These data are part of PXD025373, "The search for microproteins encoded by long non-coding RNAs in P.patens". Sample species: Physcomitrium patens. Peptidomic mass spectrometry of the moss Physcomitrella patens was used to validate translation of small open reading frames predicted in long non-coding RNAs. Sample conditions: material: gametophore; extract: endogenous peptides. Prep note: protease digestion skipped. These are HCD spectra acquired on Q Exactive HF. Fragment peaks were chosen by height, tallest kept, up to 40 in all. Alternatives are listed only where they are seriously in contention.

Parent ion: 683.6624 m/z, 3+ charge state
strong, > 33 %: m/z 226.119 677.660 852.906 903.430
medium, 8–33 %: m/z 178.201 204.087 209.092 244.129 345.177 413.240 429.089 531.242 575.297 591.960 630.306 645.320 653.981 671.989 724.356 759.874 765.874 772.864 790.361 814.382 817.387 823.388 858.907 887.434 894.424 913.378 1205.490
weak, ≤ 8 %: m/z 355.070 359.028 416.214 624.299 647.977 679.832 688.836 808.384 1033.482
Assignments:
- 790.361: y8
- 1033.482: y10
- 688.836: y14^2
- 724.356: y15^2
- 759.874: y16^2
- 817.387: y17^2
- 852.906: y18^2
- 903.430: y19^2
- 645.320: y20^3
- 244.129: b2
- 345.177: b3
- 416.214: b4
- 531.242: b5
- 823.388: b17^2
- 887.434: b18^2
- 679.832: y14-18^2
- 808.384: y17-18^2
- 894.424: y19-18^2
- 226.119: b2-18
- 814.382: b17-18^2
- 677.660: precursor-18^3
Top hit: DKTADAAGSAKDKADEAKDAA (very strong)
Elemental formula: C82H137N25O36
Mass error: -0.2 ppm
Bonds covered: 11 of 20
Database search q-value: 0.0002
Source protein: Uncharacterized protein (LOC112289950, A9SU25)
Location: 71-91
Taxon: Physcomitrium patens
Precursor neutral mass: 2047.965 Da
Order not shown by the fragments: G8-K11, D12-K13, A14-A17, D19-A21